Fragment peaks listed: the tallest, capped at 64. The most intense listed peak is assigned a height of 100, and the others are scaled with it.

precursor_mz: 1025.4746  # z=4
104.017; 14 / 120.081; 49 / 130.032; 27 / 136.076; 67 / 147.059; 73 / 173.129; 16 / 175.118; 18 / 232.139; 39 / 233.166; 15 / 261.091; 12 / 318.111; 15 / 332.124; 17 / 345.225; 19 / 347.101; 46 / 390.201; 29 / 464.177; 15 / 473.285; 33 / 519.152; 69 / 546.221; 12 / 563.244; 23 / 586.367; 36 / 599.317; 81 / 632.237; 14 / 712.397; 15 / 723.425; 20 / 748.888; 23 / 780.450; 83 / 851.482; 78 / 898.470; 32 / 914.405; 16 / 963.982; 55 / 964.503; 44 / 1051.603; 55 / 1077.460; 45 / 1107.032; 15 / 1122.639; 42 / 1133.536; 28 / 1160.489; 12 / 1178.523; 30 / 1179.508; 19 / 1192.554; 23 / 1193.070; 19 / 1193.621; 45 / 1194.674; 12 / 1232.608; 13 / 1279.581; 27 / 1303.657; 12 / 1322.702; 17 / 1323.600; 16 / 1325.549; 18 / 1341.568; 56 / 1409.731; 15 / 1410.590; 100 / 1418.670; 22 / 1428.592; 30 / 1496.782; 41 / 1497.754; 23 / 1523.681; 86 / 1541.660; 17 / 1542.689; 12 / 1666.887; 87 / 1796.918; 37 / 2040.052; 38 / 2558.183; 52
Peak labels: y1+ 175.12, y2+ 232.14, y3+ 345.23, y4+ 473.29, y5+ 586.37, y6+ 723.43, y7+ 780.45, y8+ 851.48, y10+ 1051.60, y11+ 1122.64, y13+ 1322.70, y14+ 1409.73, y15+ 1496.78, y15++ 748.89, y17+ 1666.89, y18++ 898.47, y18+++ 599.32, y19++ 963.98, y20+ 2040.05, y25+ 2558.18, y25++ 1279.58, b4+ 464.18, b5+ 563.24, b8+ 914.41, b9+ 1077.46, b10+ 1178.52, b11+ 1341.57, b12+ 1428.59, b13+ 1541.66, b3-H2O+ 332.12, b5-NH3+ 546.22, b10-H2O+ 1160.49, b12-H2O+ 1410.59, b13-H2O+ 1523.68, int. ME 261.09, int. MEG 318.11, int. C[+71.0371]GD 347.10, Imm-F 120.08, Imm-Y 136.08
Likeliest peptide: DSFNVVDHYTYSIC[+71.0371]GDGDLMEGISSEAASLAGHLQLGR [0.90]
Protein's organism: Bacillus subtilis

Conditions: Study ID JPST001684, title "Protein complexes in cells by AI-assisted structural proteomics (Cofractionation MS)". Organism of origin: Bacillus subtilis subsp. subtilis str. 168. Recorded for this sample: strain: 168. For digestion, trypsin was used. MS instrument: Q Exactive.